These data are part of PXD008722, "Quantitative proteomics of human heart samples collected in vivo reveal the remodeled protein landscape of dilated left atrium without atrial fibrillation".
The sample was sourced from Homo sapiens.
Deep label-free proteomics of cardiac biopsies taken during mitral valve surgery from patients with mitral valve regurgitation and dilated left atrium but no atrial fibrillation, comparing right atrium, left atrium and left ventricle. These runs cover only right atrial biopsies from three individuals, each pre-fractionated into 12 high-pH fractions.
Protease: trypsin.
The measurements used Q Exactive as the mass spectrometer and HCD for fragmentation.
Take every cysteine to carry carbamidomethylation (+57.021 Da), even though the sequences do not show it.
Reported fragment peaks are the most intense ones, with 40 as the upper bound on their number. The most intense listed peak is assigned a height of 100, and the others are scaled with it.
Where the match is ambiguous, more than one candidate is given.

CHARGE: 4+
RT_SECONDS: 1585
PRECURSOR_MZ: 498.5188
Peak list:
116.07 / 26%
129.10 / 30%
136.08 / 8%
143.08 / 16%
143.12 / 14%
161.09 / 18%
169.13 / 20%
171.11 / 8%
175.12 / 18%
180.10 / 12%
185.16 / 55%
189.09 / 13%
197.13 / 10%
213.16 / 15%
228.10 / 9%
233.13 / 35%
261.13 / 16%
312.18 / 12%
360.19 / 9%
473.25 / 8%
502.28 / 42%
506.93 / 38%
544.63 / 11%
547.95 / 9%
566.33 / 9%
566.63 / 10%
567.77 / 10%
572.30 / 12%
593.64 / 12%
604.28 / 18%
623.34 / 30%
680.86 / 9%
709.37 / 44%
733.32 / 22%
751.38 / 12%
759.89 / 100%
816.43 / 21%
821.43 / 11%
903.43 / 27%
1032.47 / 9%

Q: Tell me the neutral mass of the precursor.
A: Taking the proton mass 1.00728 off the m/z and then multiplying by 4 gives 1990.046 Da.

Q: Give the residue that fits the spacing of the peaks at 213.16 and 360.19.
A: The separation is 147.03, consistent with methionine (M) with oxidation at residue mass 147.04.

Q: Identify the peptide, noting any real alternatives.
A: VIM(ox)ITGDNKGTAVAICRR
Assignment confidence: 0.99

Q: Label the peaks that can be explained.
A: 143.12 internal-AV-28; 171.11 internal-AV; 175.12 y1; 185.16 a2; 213.16 b2; 233.13 internal-IM(ox)-28; 261.13 internal-IM(ox); 360.19 b3; 473.25 y13(3+); 502.28 y9(2+); 506.93 y14(3+); 544.63 y15(3+); 566.33 y10(2+); 593.64 y16(3+); 623.34 y11(2+); 680.86 y12(2+); 709.37 y13(2+); 751.38 y14-17(2+); 759.89 y14(2+); 816.43 y15(2+)

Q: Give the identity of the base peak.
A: The ion y14(2+) gives the peak at m/z 759.89; it corresponds to the last 14 residues (TGDNKGTAVAICRR), charge 2+.

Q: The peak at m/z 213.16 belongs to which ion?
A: m/z 213.16 is b2: the first 2 residues (VI), charge 1+.

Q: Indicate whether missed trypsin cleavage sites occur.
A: 2 skipped, after K9 and R17.

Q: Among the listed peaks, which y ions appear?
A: y1, y9, y10, y11, y12, y13, y14, y15 and y16.